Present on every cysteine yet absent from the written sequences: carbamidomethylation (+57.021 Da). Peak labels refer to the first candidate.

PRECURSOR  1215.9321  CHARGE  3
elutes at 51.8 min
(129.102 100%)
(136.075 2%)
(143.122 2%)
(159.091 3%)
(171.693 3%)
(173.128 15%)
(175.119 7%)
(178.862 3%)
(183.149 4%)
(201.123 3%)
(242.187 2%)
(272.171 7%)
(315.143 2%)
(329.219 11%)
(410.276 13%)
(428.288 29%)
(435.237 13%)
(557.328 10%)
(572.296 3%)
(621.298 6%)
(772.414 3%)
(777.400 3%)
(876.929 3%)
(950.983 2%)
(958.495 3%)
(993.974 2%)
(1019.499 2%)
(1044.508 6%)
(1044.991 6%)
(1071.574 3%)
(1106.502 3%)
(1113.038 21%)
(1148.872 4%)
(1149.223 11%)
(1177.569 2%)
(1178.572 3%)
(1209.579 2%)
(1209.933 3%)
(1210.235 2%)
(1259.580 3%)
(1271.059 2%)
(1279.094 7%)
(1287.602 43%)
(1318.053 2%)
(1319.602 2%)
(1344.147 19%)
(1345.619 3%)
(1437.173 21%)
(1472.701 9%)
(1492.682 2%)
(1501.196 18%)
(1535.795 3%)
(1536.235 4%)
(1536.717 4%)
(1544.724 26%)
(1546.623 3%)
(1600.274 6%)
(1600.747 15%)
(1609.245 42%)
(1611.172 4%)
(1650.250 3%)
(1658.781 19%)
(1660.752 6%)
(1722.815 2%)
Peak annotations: 175.119 = y1 +R | 272.171 = y2 +P | 435.237 = y3 +Y | 621.298 = y5 +GE | 777.400 = y6 +R | 1535.795 = y12 | 876.929 = y14++ +CG | 993.974 = y16++ +SF | 1044.508 = y17++ +T | 1113.038 = y18++ +H | 1177.569 = y19++ +E | 1287.602 = y21++ +GY | 1344.147 = y22++ +I | 1437.173 = y23++ +W | 1472.701 = y24++ +A | 1501.196 = y25++ +G | 1544.724 = y26++ +S | 1609.245 = y27++ +E | 1658.781 = y28++ +V | 1722.815 = y29++ +K | 201.123 = b2 +SL | 329.219 = b3 +K | 428.288 = b4 +V | 557.328 = b5 +E | 772.414 = b8 +SGA | 958.495 = b9 +W | 1071.574 = b10 +I | 1279.094 = y21-NH3++ | 1492.682 = y25-NH3++ | 1536.235 = y26-NH3++ | 1600.747 = y27-NH3++ | 1650.250 = y28-NH3++ | 410.276 = b4-H2O | 173.128 = a2 | 1209.579 = precursor-H2O+++ | 1209.933 = precursor-NH3+++ | 242.187 = internal-LK | 315.143 = internal-GAW | 136.075 = Y immonium | 159.091 = W immonium
Rank 1: SLKVESGAWIGYEHTSFCGQQFILERGEYPR selected as M+1
Match probability: 0.99
Modified residues: only the fixed ones | Elemental formula: C164H242N44O49S | Monoisotopic mass: 3643.7518 Da | Matched intensity: 69% | Cleavages seen: 20 of 30 | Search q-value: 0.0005 | Organism: Homo sapiens | Precursor neutral mass: 3644.774 Da (M+1 peak)

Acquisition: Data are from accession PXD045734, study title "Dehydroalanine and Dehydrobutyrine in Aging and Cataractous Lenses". Sample from Homo sapiens. Experimental condition: material: lens fiber cells; extract: urea-insoluble fraction; lens region: inner nucleus. The digest was prepared with trypsin. The fragmentation method was HCD, and the measurements were made on Q Exactive.